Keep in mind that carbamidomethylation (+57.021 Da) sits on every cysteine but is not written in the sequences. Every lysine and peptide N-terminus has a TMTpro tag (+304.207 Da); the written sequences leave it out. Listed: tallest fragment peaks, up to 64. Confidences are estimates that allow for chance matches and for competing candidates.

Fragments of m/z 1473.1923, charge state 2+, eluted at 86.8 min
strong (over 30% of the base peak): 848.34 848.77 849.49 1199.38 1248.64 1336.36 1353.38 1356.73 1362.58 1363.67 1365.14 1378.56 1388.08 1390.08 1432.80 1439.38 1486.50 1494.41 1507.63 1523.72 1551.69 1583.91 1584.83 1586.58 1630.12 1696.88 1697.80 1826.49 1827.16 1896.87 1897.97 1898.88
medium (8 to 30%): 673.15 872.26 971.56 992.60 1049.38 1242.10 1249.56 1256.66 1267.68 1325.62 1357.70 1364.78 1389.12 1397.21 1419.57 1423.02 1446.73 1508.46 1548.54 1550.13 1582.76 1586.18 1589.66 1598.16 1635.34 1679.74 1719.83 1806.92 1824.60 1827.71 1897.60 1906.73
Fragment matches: 1696.88 [y(11)] | 1697.80 [y(11)+i] | 1356.73 [y(8)] | 1582.76 [y(10)] | 992.60 [b(6)] | 1357.70 [y(8)+i] | 1589.66 [b(11)] | 1256.66 [y(18)^2] | 1679.74 [y(11)-17]
Peptide candidates:
* EAGEN[Deamidated]WQENPETYEDSFYK (very low)
* EAGENWQENPETYEDSFYK picked at isotope +1 (very low)
* EAGENWQEN[Deamidated]PETYEDSFYK (very low)

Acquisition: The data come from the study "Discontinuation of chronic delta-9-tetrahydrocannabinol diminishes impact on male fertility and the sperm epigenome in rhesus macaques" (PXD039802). Species: Macaca mulatta. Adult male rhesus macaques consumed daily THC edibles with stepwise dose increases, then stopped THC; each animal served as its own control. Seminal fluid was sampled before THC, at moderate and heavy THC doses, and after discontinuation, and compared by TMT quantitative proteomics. Seminal fluid proteins digested on S-Trap micro with trypsin, labelled with TMTpro 18-plex in two plexes with pooled references; 2D reversed-phase fractionation (20 fractions), 140-min LC, Orbitrap Fusion SPS-MS3. The sample: run type: fraction series; material: seminal fluid; mixed conditions: pre-THC, moderate THC, heavy THC and post-discontinuation samples plus pooled reference. For digestion, trypsin was used. MS used: Orbitrap Fusion. Fragment m/z values are accurate only to about 0.5.